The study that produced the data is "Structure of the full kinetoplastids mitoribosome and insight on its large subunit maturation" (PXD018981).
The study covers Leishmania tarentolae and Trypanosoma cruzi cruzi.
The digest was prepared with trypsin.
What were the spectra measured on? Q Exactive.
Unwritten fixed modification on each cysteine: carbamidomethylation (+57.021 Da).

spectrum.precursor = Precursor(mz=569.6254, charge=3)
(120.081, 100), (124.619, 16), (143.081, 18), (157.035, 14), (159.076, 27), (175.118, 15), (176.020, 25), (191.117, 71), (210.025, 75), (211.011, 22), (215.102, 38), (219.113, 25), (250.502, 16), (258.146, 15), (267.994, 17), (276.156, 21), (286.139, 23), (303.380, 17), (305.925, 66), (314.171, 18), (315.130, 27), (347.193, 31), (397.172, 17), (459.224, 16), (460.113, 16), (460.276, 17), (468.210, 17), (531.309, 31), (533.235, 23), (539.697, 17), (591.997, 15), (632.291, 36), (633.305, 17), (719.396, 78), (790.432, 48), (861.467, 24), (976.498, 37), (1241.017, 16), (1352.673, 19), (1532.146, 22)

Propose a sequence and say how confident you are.
AFQADVVDAASTALAEK
Confidence: firm

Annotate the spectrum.
y2 276.16
y3 347.19
y4 460.28
y5 531.31
y7 719.40
y8 790.43
y9 861.47
y10 976.50
b2 219.11
b5 533.24
y2-H2O 258.15
a2 191.12
int(AA) 143.08
int(AS) 159.08
int(DV) 215.10
int(ADV) 286.14
int(DVV) 314.17
int(QAD) 315.13
imm. F 120.08